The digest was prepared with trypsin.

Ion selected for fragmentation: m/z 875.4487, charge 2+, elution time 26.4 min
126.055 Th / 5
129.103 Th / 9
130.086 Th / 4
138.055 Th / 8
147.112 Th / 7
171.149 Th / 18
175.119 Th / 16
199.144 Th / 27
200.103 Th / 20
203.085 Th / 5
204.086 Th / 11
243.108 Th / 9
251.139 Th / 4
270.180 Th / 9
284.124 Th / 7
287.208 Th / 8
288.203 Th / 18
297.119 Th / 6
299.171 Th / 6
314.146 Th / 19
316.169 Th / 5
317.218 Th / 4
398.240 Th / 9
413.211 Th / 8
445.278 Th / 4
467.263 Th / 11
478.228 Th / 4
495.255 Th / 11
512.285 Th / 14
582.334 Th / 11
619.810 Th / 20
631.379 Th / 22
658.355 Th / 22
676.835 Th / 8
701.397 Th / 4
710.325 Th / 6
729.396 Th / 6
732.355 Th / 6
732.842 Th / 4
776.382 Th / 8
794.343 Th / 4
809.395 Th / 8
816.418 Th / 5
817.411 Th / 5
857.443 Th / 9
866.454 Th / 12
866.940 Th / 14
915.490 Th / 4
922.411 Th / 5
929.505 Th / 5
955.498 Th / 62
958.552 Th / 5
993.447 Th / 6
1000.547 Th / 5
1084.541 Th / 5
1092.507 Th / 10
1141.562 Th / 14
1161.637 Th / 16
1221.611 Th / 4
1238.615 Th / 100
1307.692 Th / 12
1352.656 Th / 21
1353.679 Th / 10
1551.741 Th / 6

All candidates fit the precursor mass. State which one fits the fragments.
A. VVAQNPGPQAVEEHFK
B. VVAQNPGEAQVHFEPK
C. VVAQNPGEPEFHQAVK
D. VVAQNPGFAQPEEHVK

Answer: C

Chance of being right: 0.99
Matched peaks:
m/z 1238.615: y11
m/z 955.498: y8
m/z 199.144: b2
m/z 1352.656: y12
m/z 200.103: AQ internal
m/z 619.810: y11^2
m/z 314.146: AQN internal
m/z 171.149: a2
m/z 512.285: b5
m/z 866.940: precursor-17^2
m/z 1141.562: y10
m/z 866.454: precursor-18^2
m/z 495.255: b5-17
m/z 582.334: y5
m/z 129.103: y1-18
m/z 270.180: b3
m/z 398.240: b4
m/z 243.108: QN internal
m/z 776.382: y14^2
m/z 413.211: VAQN internal
m/z 676.835: y12^2
m/z 284.124: PGE internal
m/z 147.112: y1
m/z 732.355: y13-17^2
m/z 1551.741: y14
m/z 729.396: y6
m/z 710.325: PEFHQA internal
m/z 299.171: VAQ internal
m/z 1084.541: y9
m/z 817.411: y15-17^2
m/z 317.218: y3
m/z 445.278: y4
m/z 130.086: y1-17